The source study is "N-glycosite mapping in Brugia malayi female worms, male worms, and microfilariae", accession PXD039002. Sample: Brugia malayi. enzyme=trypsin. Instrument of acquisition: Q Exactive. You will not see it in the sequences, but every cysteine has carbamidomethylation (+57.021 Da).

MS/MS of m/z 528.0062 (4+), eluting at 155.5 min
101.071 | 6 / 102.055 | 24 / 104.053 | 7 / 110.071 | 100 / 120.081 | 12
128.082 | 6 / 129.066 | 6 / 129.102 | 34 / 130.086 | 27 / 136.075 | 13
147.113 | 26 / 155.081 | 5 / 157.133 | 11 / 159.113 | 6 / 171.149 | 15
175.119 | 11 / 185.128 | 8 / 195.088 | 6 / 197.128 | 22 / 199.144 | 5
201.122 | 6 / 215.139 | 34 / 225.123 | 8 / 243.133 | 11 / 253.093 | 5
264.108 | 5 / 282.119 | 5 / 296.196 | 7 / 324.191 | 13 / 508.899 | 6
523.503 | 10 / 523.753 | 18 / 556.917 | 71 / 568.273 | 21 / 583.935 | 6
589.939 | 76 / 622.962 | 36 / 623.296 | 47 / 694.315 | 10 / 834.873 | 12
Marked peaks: 147.113 = y1 +K, 568.273 = y10^2, 694.315 = y12^2 +HD, 508.899 = y13^3 +H, 834.873 = y15^2 +SG, 556.917 = y15^3, 589.939 = y16^3 +V, 622.962 = y17^3 +V, 243.133 = b2 +EL, 129.102 = y1-H2O, 130.086 = y1-NH3, 225.123 = b2-H2O, 324.191 = b3-H2O, 102.055 = a1, 215.139 = a2, 523.503 = precursor-H2O^4, 523.753 = precursor-NH3^4, 171.149 = internal VV-CO, 195.088 = internal GH, 199.144 = internal VV, 253.093 = internal HD, 264.108 = internal SGH-H2O, 282.119 = internal SGH, 104.053 = imm. M, 110.071 = imm. H, 623.296 = y17^3 M+1
Proposed peptide: ELVVSGHHDEREEGGSMIK
Confidence: fairly high
Other possibilities: none
Molecular formula: C87H141N27O32S
Monoisotopic mass: 2107.9957 Da
Error: +0.0 ppm
Matched intensity: 84%
Cleavages seen: 7 of 18
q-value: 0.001
Protein: Bm16888 (Bm16888, A0A0H5SQC3)
Position in protein: 90-108
Protein's organism: Brugia malayi
Measured neutral mass: 2107.996 Da
Order not shown by the fragments: E1-L2, S5-G6, H8-D9, E10-I18